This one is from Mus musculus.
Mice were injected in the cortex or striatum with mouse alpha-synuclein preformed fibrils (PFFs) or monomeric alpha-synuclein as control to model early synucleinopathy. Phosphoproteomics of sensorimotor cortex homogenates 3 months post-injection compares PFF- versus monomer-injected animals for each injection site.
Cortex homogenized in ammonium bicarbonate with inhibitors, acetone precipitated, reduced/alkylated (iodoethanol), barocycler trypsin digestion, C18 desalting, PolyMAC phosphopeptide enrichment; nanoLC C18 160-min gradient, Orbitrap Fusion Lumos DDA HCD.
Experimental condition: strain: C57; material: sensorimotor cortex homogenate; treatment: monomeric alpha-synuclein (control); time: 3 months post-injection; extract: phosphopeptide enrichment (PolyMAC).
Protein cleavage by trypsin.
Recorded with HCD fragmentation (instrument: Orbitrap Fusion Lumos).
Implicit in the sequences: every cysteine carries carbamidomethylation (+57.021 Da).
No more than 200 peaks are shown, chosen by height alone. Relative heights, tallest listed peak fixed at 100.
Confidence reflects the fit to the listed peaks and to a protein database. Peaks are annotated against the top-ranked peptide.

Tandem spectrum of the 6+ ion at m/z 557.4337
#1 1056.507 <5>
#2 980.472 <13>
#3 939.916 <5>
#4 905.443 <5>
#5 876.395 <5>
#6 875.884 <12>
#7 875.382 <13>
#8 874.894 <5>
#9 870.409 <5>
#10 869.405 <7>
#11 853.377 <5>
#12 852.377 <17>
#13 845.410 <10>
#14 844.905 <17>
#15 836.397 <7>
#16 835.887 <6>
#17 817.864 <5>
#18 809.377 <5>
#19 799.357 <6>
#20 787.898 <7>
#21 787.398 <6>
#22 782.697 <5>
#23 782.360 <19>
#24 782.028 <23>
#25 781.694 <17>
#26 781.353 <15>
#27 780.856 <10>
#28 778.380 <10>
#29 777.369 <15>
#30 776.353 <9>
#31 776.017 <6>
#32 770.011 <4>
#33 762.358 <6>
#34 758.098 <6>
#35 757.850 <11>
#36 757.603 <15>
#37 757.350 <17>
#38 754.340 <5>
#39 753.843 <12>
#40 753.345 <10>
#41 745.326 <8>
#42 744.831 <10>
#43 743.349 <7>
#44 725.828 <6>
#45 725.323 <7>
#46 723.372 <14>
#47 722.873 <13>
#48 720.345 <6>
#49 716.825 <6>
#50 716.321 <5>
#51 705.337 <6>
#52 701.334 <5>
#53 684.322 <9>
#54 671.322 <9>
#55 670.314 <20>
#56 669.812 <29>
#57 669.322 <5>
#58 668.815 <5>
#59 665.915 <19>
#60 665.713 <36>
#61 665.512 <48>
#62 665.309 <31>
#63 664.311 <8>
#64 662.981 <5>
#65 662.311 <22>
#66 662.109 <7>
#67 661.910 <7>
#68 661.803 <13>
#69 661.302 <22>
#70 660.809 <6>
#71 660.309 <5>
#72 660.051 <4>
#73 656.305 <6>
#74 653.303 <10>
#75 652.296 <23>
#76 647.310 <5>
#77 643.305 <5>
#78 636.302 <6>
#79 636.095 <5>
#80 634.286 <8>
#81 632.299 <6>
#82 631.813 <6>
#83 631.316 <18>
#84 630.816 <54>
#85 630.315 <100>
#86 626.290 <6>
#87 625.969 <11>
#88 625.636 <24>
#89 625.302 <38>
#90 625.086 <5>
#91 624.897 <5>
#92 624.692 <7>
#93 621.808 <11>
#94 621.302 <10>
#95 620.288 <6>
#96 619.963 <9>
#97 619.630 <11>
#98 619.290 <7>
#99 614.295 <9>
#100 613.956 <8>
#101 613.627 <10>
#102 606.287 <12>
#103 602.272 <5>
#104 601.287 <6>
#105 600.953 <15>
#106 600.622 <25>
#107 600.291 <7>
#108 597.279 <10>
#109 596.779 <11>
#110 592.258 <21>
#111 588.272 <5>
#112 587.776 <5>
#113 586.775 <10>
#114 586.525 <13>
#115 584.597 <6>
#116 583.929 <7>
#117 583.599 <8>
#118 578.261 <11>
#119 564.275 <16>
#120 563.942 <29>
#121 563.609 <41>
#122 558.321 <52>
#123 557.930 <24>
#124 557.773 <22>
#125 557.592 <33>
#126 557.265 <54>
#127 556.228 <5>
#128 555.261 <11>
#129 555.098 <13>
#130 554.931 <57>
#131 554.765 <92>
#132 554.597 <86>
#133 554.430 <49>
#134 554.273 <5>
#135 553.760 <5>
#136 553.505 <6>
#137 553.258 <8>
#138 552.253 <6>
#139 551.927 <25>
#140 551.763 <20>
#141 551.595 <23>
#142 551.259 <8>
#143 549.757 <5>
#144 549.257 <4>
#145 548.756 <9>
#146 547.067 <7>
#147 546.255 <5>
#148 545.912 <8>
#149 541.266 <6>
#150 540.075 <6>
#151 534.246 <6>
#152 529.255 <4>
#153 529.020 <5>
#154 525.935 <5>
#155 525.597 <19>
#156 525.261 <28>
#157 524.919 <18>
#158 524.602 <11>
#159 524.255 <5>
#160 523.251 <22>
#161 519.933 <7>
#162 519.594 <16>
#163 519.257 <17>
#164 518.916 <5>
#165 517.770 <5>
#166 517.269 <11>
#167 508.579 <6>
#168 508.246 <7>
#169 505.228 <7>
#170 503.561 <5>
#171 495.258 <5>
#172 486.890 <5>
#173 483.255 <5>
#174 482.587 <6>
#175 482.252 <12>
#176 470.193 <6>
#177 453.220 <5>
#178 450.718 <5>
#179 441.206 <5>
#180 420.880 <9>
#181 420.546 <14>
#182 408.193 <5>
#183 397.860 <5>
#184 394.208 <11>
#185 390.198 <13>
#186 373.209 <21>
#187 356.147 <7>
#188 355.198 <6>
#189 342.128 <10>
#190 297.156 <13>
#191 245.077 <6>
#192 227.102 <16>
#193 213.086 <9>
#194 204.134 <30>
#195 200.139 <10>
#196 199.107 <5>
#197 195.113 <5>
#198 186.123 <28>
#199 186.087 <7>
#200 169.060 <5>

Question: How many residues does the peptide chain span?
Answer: 31 residues.

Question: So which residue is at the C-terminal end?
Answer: It is lysine (K).

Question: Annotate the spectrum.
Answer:
m/z 204.134: y2 +GK
m/z 390.198: y4 +GE
m/z 505.228: y5 +D
m/z 592.258: y6 +S
m/z 720.345: y7 +K
m/z 777.369: y8 +G
m/z 905.443: y9 +Q
m/z 453.220: y9^2
m/z 517.269: y10^2 +K
m/z 630.315: y12^2 +PE
m/z 420.546: y12^3
m/z 722.873: y14^2 +GK
m/z 482.252: y14^3
m/z 787.398: y15^2 +E
m/z 525.261: y15^3
m/z 844.905: y16^2 +D
m/z 563.609: y16^3
m/z 606.287: y17^3 +Q
m/z 625.302: y18^3 +G
m/z 186.087: b2 +QG
m/z 869.405: b8
m/z 669.812: b12^2
m/z 762.358: b14^2 +QG
m/z 551.259: b15^3 +Q
m/z 186.123: y2-H2O
m/z 621.302: y12-H2O^2
m/z 621.808: y12-NH3^2
m/z 835.887: y16-H2O^2
m/z 836.397: y16-NH3^2
m/z 169.060: b2-NH3
m/z 297.156: b3-NH3
m/z 394.208: b4-NH3
m/z 523.251: b5-NH3
m/z 652.296: b6-NH3
m/z 852.377: b8-NH3
m/z 980.472: b9-NH3
m/z 596.779: b11-NH3^2
m/z 660.809: b12-H2O^2
m/z 661.302: b12-NH3^2
m/z 725.323: b13-NH3^2
m/z 753.345: b14-H2O^2
m/z 753.843: b14-NH3^2
m/z 817.864: b15-NH3^2
m/z 874.894: b16-H2O^2
m/z 875.382: b16-NH3^2
m/z 939.916: b17-NH3^2
m/z 554.430: prec-H2O^6
m/z 554.597: prec-NH3^6
m/z 199.107: internal-PE-CO
m/z 200.139: internal-AK
m/z 213.086: internal-PD
m/z 227.102: internal-PE
m/z 245.077: internal-DE
m/z 342.128: internal-PDE
m/z 355.198: internal-KPE
m/z 356.147: internal-PEE
m/z 483.255: internal-PEKQ
m/z 556.228: internal-PEEEA
m/z 684.322: internal-PEEEAK
m/z 420.880: y12^3 iso1
m/z 482.587: y14^3 iso1
m/z 517.770: y10^2 iso1
m/z 524.255: b5-NH3 iso1
m/z 525.597: y15^3 iso1
m/z 525.935: y15^3 iso2
m/z 554.765: prec-NH3^6 iso1
m/z 554.931: prec-NH3^6 iso2
m/z 555.098: prec-NH3^6 iso3
m/z 563.942: y16^3 iso1
m/z 564.275: y16^3 iso2
m/z 597.279: b11-NH3^2 iso1
m/z 625.636: y18^3 iso1
m/z 625.969: y18^3 iso2
m/z 630.816: y12^2 iso1
m/z 631.316: y12^2 iso2
m/z 631.813: y12^2 iso3
m/z 653.303: b6-NH3 iso1
m/z 661.803: b12-NH3^2 iso1
m/z 670.314: b12^2 iso1
m/z 723.372: y14^2 iso1
m/z 725.828: b13-NH3^2 iso1
m/z 754.340: b14-NH3^2 iso1
m/z 787.898: y15^2 iso1
m/z 845.410: y16^2 iso1
m/z 853.377: b8-NH3 iso1
m/z 870.409: b8 iso1
m/z 875.884: b16-NH3^2 iso1

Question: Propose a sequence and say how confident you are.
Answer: QGKPEEEAKPDEQGQDEGKPEKQGKSDGEGK
Estimated confidence: 99%
Runners-up: none found